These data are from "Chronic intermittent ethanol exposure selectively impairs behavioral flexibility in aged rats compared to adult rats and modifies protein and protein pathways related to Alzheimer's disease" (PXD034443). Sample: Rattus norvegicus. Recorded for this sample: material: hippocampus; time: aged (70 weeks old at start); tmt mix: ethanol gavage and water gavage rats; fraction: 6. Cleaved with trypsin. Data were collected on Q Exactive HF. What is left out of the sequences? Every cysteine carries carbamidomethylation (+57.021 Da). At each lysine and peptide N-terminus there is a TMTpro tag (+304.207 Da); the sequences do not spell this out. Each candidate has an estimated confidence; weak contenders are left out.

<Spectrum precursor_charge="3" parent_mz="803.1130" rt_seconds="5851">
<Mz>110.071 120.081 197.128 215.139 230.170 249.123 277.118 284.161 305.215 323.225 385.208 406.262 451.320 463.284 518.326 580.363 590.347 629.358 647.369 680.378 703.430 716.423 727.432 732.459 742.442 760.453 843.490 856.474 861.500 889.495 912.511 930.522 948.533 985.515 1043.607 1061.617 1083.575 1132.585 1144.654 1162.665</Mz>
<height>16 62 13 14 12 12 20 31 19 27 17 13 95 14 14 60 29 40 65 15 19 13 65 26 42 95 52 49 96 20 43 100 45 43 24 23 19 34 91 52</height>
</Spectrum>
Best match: TGPSITSLTLFEEFEK
Estimated confidence: secure
Bond coverage: 14 of 15; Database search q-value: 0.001; Neutral mass: 2406.317 Da; Cleavage: one end was not made by the enzyme
Annotation: 451.320 -> y1 +K; 580.363 -> y2 +E; 727.432 -> y3 +F; 856.474 -> y4 +E; 985.515 -> y5 +E; 1132.585 -> y6 +F; 406.262 -> b1 +T; 463.284 -> b2 +G; 647.369 -> b4 +PS; 760.453 -> b5 +I; 861.500 -> b6 +T; 948.533 -> b7 +S; 1061.617 -> b8 +L; 1162.665 -> b9 +T; 629.358 -> b4-H2O; 742.442 -> b5-H2O; 843.490 -> b6-H2O; 930.522 -> b7-H2O; 1043.607 -> b8-H2O; 1144.654 -> b9-H2O; 732.459 -> a5; 197.128 -> internal IT-H2O; 215.139 -> internal IT; 249.123 -> internal FE-CO; 277.118 -> internal FE; 120.081 -> F immonium; 305.215 -> cleaved tag